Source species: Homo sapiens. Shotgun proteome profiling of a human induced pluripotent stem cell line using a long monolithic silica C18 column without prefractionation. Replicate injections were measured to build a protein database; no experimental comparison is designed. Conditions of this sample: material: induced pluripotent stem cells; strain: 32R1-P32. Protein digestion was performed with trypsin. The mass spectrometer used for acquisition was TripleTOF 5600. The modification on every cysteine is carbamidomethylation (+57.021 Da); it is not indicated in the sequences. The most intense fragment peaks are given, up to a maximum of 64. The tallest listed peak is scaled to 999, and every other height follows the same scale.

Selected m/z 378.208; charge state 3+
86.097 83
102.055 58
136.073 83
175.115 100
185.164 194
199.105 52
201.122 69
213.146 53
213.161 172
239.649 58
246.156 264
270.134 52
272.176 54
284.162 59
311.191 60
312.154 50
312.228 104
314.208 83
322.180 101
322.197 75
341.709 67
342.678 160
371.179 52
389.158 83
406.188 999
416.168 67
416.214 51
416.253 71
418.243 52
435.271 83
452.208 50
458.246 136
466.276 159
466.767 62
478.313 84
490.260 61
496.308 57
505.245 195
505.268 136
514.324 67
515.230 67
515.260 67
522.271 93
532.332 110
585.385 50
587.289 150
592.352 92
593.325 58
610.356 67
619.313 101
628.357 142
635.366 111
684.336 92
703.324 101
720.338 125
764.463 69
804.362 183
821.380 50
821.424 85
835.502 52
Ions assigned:
y2 246.156
y3 406.188
y4 505.245
y6 720.338
y7 821.380
b2 213.161
b3 312.228
b5 514.324
b6 628.357
y3-NH3 389.158
y6-NH3 703.324
y7-NH3 804.362
b5-H2O 496.308
b6-H2O 610.356
a2 185.164
internal-VT 201.122
internal-LVT 314.208
internal-VTTN 416.214
immonium L/I 86.097
Sequences that fit:
#1 VLVTTNVCAR | 99%
Mods: only the fixed ones; Chemical formula: C47H85N15O15S; Theoretical neutral mass: 1131.6070 Da; Explained intensity: 48%; Observed mass: 1131.602 Da; Residues the ladder does not order: V1-L2, A9-R10